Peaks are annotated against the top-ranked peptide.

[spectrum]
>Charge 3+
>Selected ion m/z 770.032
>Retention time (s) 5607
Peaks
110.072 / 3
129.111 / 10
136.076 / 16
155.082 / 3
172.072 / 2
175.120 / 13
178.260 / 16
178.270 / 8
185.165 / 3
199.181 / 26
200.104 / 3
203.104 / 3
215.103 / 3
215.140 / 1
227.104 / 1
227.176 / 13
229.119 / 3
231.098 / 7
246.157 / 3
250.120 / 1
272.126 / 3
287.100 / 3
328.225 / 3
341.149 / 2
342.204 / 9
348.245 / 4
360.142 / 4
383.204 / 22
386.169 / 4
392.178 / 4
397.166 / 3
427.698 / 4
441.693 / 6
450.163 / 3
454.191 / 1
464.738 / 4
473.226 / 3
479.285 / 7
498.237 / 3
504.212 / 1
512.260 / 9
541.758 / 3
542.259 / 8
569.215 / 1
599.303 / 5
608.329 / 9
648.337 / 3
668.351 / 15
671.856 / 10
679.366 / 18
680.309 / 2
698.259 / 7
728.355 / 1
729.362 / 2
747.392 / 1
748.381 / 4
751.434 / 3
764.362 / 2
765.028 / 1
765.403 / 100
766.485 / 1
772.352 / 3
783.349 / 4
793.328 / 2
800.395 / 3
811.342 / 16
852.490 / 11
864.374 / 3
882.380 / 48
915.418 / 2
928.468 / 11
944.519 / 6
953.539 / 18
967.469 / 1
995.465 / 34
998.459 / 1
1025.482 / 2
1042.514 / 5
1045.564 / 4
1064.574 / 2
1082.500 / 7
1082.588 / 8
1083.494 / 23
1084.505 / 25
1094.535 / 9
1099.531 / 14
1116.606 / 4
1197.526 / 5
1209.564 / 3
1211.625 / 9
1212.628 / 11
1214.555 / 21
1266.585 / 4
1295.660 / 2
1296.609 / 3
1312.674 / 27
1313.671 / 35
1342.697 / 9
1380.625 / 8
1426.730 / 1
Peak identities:
imm H	110.072
imm Y	136.076
internal-PG	155.082
internal-GN	172.072
y1	175.120
internal-VD	215.103
internal-VE	229.119
y2	246.157
internal-VDG	272.126
internal-DGN	287.100
y7(2+)	383.204
internal-VDGN	386.169
b4	397.166
b9(2+)	441.693
internal-DGNY	450.163
b5	454.191
y8(2+)	464.738
b10(2+)	498.237
y4	512.260
y10-17(2+)	541.758
b6	569.215
y6	668.351
b7	698.259
y7-18	747.392
y7-17	748.381
prec-17(3+)	764.362
y7	765.403
b15(2+)	772.352
a8	783.349
b8-18	793.328
b8	811.342
b9-18	864.374
b9	882.380
y8	928.468
a10	967.469
b10	995.465
y9-17	1025.482
y9	1042.514
y10-17	1082.500
b11	1094.535
y10	1099.531
y11-17	1197.526
b12	1209.564
y11	1214.555
b13	1266.585
y12-17	1296.609
b14	1380.625
Match: AMGHGDEIAIVDGNYPGVEHAR, probability 0.99
Modified residues: none | Formula: C98H150N30O33S | Bonds covered: 16 of 21 | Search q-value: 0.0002 | Residues whose order the peaks leave open: A1-H4, G17-V18, E19-H20

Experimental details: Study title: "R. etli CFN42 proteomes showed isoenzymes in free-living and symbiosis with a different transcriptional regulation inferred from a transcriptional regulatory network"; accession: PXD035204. Material from Rhizobium etli CFN 42 was analysed. Experimental condition: strain: CFN42; material: bacteroids from root nodules; setting: symbiosis with Phaseolus vulgaris; time: 18 days post-inoculation. Protein digestion was performed with trypsin. Run on LTQ, fragmented with HCD.